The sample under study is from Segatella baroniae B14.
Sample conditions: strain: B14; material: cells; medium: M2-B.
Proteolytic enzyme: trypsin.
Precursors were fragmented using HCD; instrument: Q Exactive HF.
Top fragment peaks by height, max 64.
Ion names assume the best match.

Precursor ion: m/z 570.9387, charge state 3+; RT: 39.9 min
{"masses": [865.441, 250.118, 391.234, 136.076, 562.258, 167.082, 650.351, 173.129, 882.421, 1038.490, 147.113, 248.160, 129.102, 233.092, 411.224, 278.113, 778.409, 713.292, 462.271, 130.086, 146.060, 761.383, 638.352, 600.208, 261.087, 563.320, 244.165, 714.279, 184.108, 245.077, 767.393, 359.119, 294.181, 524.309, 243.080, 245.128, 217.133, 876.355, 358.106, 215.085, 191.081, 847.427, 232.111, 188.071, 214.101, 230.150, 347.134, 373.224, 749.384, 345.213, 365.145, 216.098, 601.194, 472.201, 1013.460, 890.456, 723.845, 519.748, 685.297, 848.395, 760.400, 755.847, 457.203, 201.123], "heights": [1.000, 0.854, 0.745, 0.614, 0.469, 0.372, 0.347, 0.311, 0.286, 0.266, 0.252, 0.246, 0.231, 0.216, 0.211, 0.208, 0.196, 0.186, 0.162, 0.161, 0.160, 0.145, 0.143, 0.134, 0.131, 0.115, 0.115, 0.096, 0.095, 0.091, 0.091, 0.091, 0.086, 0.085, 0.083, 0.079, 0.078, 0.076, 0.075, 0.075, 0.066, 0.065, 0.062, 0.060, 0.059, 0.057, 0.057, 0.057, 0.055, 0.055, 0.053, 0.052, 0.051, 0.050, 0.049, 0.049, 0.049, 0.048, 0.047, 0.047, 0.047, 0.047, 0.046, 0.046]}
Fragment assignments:
* 147.11 = y1+ +K
* 890.46 = y8+
* 755.85 = y13++
* 201.12 = b2+ +TV
* 129.10 = y1-H2O+
* 130.09 = y1-NH3+
* 723.85 = y13-CH4SO++
* 173.13 = a2+
Shortlist:
1) TVDMQM(+15.99)VNDKGSLEK [0.35]
2) TVDM(+15.99)QMVNDKGSLEK [0.25]
3) another sequence or form [0.40]
Same sequence; the site is what is uncertain.
Likely also present: NYSQSTAPFK (2+, m/z 571.78): b2+ 278.11, y2+ 294.18, b3+ 365.15, y3+ 391.23, y4+ 462.27, y5+ 563.32, y6+ 650.35, y7+ 778.41, y8+ 865.44